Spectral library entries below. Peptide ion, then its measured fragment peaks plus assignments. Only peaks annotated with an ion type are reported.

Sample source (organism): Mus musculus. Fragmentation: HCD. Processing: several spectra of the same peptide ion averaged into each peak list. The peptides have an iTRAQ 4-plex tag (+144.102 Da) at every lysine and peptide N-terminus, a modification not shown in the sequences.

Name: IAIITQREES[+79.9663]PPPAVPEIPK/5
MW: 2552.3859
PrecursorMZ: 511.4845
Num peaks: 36
145.109 15 cleaved tag
169.097 4 int(PA)
194.637 43 y2^2
195.112 2 int(PP)
197.128 2 int(VP)
199.107 21 int(PE-CO)
227.102 39 int(PE)
230.199 3 a1
258.194 4 b1
266.150 4 int(PPA)
268.165 2 int(PAV)
291.215 41 y1
329.231 8 b2
340.186 2 int(PEI)
363.202 6 int(PPPA)
365.218 4 int(PPAV)
370.257 3 y2-H2O
388.267 100 y2
414.319 4 a3
442.315 18 b3
462.273 2 int(PPPAV)
501.352 3 y3
555.399 7 b4
599.848 1 b9^2
634.359 24 b10-H3PO4^2
682.885 26 b11-H3PO4^2
727.448 3 y5
731.412 8 b12-H3PO4^2
779.940 3 b13-H3PO4^2
815.456 17 b14-H3PO4^2
864.445 6 b14^2
864.958 7 b14^2 isotope
865.472 4 b14^2 2nd isotope
1198.687 2 b9
1267.712 12 b10-H3PO4
1364.760 3 b11-H3PO4
Match probability: 99%